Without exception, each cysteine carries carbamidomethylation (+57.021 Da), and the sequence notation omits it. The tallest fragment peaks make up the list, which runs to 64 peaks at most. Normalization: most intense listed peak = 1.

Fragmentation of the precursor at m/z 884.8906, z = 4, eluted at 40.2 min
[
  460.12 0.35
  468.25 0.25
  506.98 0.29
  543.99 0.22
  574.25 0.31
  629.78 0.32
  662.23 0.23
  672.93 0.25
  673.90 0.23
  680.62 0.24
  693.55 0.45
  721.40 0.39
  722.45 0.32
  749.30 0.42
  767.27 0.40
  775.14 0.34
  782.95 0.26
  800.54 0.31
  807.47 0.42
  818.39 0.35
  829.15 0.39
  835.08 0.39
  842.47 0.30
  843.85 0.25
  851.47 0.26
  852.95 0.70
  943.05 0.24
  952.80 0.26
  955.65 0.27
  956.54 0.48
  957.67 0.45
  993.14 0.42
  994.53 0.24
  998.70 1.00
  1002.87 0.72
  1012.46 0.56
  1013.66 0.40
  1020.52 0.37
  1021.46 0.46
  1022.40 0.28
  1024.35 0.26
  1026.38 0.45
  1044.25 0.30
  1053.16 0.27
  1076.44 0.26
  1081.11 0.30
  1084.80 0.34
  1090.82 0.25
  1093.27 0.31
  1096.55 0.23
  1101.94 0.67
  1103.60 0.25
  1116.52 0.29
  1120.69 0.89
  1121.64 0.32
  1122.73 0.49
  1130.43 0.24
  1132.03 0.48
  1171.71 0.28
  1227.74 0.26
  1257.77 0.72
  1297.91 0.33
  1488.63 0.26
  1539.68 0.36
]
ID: GLAEGDHGFHVHQFGDNTQGCTSAGPHFNPESK with an M+1 precursor [low, 45%] or GLAEGDHGFHVHQFGDN[+0.9840]TQGCTSAGPHFNPESK [very low, 15%] or GLAEGDHGFHVHQFGDNTQGCTSAGPHFN[+0.9840]PESK [very low, 10%] or GLAEGDHGFHVHQFGDNTQ[+0.9840]GCTSAGPHFNPESK [very low, 10%]
Species: Sus scrofa
Observed mass: 3535.533 Da (M+1 peak)
What each peak is, assuming the first:
460.12  y4
574.25  y5
721.40  y6
955.65  y8
1012.46  y9
506.98  y9^2
1488.63  y14
1002.87  y19^2
1076.44  y20^2
952.80  y26^3
998.70  y27^3
1122.73  y31^3
1021.46  b10
1120.69  b11
693.55  b13^2
852.95  b16^2
1024.35  b19^2
1053.16  b20^2
1026.38  b29^3
994.53  y9-H2O
662.23  b7-H2O
843.85  b16-H2O^2
1257.77  b12 or y23^2
1022.40  b10 M+1
1121.64  b11 M+1

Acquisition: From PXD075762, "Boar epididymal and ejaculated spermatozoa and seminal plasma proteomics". This sample is of Sus scrofa domesticus origin. Sample details: strain: Pietrain; material: epididymal spermatozoa; health: mature fertile; fraction: gel band 17; extract: SDS extraction, SDS-PAGE in-gel tryptic digest. Digest: trypsin. Measured on LTQ Orbitrap Velos (CID). The fragment scans are low resolution (about ±0.5 m/z).